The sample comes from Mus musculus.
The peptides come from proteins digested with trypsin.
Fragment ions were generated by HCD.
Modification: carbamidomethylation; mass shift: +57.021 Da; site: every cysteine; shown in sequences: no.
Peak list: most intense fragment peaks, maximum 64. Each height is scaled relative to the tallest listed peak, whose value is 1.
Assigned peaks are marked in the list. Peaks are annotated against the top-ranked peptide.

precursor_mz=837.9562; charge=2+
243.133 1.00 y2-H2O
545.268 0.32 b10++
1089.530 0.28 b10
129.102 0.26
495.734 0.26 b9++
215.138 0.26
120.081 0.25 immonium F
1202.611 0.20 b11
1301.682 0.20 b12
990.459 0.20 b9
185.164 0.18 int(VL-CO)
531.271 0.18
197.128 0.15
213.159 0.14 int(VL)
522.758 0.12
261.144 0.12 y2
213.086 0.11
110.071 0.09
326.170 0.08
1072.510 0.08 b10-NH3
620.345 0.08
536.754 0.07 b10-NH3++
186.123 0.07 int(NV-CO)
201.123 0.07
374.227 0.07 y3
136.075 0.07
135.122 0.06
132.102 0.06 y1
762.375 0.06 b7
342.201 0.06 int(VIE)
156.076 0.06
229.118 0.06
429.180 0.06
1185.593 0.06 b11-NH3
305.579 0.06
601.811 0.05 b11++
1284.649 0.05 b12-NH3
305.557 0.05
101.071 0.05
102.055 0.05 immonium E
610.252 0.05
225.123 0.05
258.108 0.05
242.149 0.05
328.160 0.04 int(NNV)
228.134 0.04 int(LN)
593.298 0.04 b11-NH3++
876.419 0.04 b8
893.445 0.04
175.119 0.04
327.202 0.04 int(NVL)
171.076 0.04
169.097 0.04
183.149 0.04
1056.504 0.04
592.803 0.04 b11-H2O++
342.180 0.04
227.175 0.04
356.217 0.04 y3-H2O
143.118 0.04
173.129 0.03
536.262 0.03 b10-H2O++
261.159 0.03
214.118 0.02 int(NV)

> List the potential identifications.
KSDFNGLNNVLVIEL
Confidence: 99%
Other contenders: none close